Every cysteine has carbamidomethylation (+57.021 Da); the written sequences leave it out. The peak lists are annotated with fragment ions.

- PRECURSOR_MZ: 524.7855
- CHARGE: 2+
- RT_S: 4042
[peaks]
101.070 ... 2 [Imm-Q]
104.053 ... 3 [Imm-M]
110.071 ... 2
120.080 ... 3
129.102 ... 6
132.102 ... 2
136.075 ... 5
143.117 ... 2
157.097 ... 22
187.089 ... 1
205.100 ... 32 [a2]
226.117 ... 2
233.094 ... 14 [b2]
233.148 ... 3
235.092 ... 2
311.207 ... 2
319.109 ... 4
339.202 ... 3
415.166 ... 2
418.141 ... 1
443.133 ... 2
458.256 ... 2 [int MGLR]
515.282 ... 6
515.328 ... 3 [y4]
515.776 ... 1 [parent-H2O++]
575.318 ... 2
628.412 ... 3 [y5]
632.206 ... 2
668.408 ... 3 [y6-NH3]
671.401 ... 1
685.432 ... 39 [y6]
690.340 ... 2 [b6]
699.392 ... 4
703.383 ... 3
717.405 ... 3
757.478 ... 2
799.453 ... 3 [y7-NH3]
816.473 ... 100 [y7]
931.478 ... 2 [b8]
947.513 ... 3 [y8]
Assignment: TMMGLRLQV (confidence 0.99)
Elemental formula: C44H81N13O12S2 | Monoisotopic mass: 1047.5569 Da | Precursor error: -0.4 ppm | Explained intensity: 71% | Protein: Large proline-rich protein BAG6 (BAG6, P46379) | Location: 916-924 | Observed mass: 1047.556 Da | Stretches of unproven order: L7-Q8

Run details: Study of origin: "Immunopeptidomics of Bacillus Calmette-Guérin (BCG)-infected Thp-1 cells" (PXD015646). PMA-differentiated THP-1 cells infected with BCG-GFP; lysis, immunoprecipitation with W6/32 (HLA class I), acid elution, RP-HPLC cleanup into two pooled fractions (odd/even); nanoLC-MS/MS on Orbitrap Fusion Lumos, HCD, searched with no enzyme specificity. No protease step here; the peptides were measured undigested. Source instrument: Orbitrap Fusion Lumos.